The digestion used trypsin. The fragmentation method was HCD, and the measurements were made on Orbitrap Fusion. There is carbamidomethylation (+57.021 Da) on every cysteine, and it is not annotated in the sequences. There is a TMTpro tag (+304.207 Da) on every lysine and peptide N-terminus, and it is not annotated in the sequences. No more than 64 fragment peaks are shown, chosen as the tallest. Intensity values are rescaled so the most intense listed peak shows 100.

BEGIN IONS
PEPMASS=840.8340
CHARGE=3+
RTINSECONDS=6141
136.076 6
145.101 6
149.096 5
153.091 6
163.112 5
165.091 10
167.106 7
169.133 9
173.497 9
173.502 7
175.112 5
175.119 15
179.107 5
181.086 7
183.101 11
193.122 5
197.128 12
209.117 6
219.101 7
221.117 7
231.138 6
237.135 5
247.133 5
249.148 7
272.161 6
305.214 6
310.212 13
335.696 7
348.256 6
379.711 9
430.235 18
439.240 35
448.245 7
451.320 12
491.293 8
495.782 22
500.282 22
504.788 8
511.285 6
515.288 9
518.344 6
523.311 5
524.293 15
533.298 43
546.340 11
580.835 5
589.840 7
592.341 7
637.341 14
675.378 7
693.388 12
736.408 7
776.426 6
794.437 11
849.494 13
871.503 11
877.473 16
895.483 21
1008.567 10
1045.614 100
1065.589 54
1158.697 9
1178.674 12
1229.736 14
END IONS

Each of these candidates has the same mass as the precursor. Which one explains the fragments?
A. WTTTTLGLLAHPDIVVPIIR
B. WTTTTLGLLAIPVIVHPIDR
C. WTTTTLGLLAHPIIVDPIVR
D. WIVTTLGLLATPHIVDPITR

It's B: WTTTTLGLLAIPVIVHPIDR.

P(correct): 0.99
Fragment ions:
169.13,internal PV-CO
175.12,y1
197.13,internal PV
237.14,internal VH
272.16,internal TLG
305.21,cleaved tag
310.21,internal IPV
491.29,b1
500.28,y4
523.31,y9^2
546.34,internal PVIVH
592.34,b2
637.34,y5
675.38,b3-H2O
693.39,b3
736.41,y6
776.43,b4-H2O
794.44,b4
849.49,y7
877.47,b5-H2O
895.48,b5
1008.57,b6
1045.61,y9
1065.59,b7
1158.70,y10
1178.67,b8
1229.74,y11